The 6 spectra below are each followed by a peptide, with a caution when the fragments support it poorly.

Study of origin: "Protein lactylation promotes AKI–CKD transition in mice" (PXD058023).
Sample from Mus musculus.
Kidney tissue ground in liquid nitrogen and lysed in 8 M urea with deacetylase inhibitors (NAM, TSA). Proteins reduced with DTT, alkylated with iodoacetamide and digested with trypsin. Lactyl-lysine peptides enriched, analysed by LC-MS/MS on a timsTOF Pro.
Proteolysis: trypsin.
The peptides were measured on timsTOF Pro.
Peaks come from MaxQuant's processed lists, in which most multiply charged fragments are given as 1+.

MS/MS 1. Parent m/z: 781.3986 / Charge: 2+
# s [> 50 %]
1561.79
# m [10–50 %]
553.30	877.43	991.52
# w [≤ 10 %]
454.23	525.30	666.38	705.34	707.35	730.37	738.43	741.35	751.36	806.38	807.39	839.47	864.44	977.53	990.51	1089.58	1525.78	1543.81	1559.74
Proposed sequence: HEIQKVMQFMGK(+86.04)
Probability: 0.20
Runners-up: HEIQK(+86.04)VMQFMGK, 0.20
Measured neutral mass: 1560.783 Da
Fragment annotation (best match): 1561.79 p

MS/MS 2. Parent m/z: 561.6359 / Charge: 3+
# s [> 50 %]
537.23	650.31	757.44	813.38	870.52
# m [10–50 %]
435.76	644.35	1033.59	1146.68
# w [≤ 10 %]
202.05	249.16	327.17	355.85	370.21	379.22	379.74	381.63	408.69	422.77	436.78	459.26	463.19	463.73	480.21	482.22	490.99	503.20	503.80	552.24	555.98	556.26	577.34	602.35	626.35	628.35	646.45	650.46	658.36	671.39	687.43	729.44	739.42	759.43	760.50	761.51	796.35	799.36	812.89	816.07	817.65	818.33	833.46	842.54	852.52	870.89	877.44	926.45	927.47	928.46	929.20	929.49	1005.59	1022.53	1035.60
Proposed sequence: RPFGVSLLYIGW(+31.99)DK
Probability: 0.40
Measured neutral mass: 1681.886 Da
Fragment annotation: 370.21 b7-H2O++, 379.22 b7++, 435.76 b8++, 463.73 y7++, 480.21 y3, 537.23 y4, 552.24 int YIGW(+31.99), 602.35 b11++, 626.35 b6-H2O, 644.35 b6, 650.31 y5, 729.44 a7, 739.42 b7-H2O, 757.44 b7, 796.35 y6-NH3, 813.38 y6, 852.52 b8-H2O, 870.52 b8, 926.45 y7, 1005.59 a9, 1022.53 y8-NH3, 1033.59 b9, 1146.68 b10

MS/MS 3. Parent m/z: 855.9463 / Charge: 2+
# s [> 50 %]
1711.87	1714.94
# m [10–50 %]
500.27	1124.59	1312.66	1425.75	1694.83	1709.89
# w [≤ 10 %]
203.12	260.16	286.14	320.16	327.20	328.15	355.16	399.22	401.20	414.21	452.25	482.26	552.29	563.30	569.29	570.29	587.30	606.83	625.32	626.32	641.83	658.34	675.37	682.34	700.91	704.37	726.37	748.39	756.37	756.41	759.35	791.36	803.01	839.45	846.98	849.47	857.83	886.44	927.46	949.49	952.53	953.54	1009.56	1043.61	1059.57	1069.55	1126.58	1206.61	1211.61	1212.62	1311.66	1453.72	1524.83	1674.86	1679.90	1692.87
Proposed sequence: DAVITSN(+0.98)GLLTDK(+72.02)YK
Probability: 0.40
Measured neutral mass: 1709.878 Da
Fragment annotation: 286.14 b3, 399.22 b4, 482.26 b5-H2O, 500.27 b5, 569.29 b6-H2O, 587.30 b6, 625.32 y4, 704.37 y12-H2O++, 726.37 y5, 759.35 b8, 839.45 y6, 952.53 y7, 1009.56 y8, 1069.55 b11-NH3, 1124.59 y9, 1211.61 y10, 1212.62 y10 13C, 1312.66 y11, 1425.75 y12, 1524.83 y13

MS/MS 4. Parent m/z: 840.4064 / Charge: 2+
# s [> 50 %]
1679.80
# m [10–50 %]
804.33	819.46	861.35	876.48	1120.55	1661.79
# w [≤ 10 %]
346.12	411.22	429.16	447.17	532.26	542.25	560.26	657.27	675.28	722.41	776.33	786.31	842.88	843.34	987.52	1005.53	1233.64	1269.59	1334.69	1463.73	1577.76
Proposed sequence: SEETLDEGPPK(+86.04)YTK
Probability: 0.90
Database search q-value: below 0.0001
Measured neutral mass: 1678.798 Da
Stretches of unproven order: S1-E2, P10-K11, Y12-K14
Fragment annotation: 346.12 b3, 411.22 y3, 429.16 b4-H2O, 447.17 b4, 532.26 a5, 542.25 b5-H2O, 560.26 b5, 657.27 b6-H2O, 675.28 b6, 722.41 y5, 776.33 a7, 786.31 b7-H2O, 804.33 b7, 819.46 y6, 843.34 b8-H2O, 861.35 b8, 876.48 y7, 987.52 y8-H2O, 1005.53 y8, 1120.55 y9, 1233.64 y10, 1269.59 b11, 1334.69 y11, 1463.73 y12, 1679.80 p

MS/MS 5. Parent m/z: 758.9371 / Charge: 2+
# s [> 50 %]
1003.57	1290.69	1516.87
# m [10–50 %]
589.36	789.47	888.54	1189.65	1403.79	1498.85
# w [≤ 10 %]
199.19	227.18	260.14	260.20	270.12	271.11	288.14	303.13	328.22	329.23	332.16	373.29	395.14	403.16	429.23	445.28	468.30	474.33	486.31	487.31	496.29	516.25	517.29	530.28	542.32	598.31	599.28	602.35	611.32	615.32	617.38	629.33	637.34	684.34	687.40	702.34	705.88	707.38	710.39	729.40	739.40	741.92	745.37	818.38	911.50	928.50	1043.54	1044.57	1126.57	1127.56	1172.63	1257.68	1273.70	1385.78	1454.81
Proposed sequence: LLTWDVK(+72.02)DTLIK
Probability: 0.90
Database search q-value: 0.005
Measured neutral mass: 1515.860 Da
Stretches of unproven order: I11-K12
Fragment annotation: 227.18 b2, 260.20 y2, 288.14 int TW, 328.22 b3, 373.29 y3, 403.16 int TWD, 474.33 y4, 496.29 b4-H2O, 516.25 int LTWD, 530.28 int K(+72.02)DTL, 589.36 y5, 611.32 b5-H2O, 629.33 b5, 637.34 y10-NH3++, 710.39 b6-H2O, 789.47 y6, 888.54 y7, 911.50 b7-NH3, 928.50 b7, 1003.57 y8, 1043.54 b8, 1126.57 b9-H2O, 1127.56 b9-NH3, 1172.63 y9-NH3, 1189.65 y9, 1257.68 b10, 1290.69 y10, 1385.78 y11-H2O, 1403.79 y11, 1516.87 p

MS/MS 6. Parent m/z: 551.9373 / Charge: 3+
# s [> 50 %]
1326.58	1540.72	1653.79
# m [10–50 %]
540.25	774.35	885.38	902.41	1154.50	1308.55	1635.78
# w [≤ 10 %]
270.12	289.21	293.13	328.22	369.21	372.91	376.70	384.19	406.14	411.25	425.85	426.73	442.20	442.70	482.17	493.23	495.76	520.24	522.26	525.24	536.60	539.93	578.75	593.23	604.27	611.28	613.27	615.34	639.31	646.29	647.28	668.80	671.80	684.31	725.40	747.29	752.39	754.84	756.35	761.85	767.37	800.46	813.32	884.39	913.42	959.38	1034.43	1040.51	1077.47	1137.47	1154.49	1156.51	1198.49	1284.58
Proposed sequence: IK(+86.04)TADHQYMEGFK
Probability: 0.85
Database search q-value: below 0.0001
Measured neutral mass: 1652.790 Da
Stretches of unproven order: M9-K13
Fragment annotation: 328.22 b2, 376.70 b6++, 411.25 b3-H2O, 442.70 y7-H2O++, 520.24 y8++, 522.26 b8++, 604.27 y10-H2O++, 611.28 y5, 613.27 y10++, 615.34 b5, 671.80 b11-H2O++, 752.39 b6, 756.35 y6-H2O, 761.85 y12-H2O++, 774.35 y6, 884.39 y7-H2O, 885.38 y7-NH3, 902.41 y7, 1137.47 y9-NH3, 1154.50 y9, 1308.55 y11-H2O, 1326.58 y11, 1540.72 y12, 1653.79 p